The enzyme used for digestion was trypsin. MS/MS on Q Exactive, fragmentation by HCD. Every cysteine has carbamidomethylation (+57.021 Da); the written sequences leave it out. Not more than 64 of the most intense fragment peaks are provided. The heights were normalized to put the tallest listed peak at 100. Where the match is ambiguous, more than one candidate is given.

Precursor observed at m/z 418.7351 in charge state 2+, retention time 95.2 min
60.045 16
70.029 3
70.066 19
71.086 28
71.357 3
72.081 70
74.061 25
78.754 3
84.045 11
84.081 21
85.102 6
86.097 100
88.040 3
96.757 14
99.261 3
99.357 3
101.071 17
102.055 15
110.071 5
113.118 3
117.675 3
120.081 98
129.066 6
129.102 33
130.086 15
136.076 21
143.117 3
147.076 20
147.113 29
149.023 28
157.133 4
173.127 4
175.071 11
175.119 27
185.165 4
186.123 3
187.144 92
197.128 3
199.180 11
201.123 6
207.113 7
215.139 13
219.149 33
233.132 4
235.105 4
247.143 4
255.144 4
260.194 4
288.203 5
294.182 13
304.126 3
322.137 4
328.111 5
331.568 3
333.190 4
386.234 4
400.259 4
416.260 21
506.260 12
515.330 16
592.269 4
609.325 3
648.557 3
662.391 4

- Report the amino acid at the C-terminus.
  It is arginine (R).

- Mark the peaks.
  {"y1": 175.119, "y2": 288.203, "y3": 416.260, "y4": 515.330, "y5": 662.391, "b2": 175.071, "b3": 322.137, "b3-H2O": 304.126, "a1": 60.045, "a2": 147.076, "int. SF-CO": 207.113, "int. FV-CO": 219.149, "int. SF": 235.105, "int. FV": 247.143, "immonium V": 72.081, "immonium Q-NH3": 84.045, "immonium L/I": 86.097, "immonium Q": 101.071, "immonium F": 120.081}

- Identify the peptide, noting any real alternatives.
  SSFVQIR
Reliability: 99%

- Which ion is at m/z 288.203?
  The signal at m/z 288.203 is annotated y2: the last 2 residues (IR), charge 1+.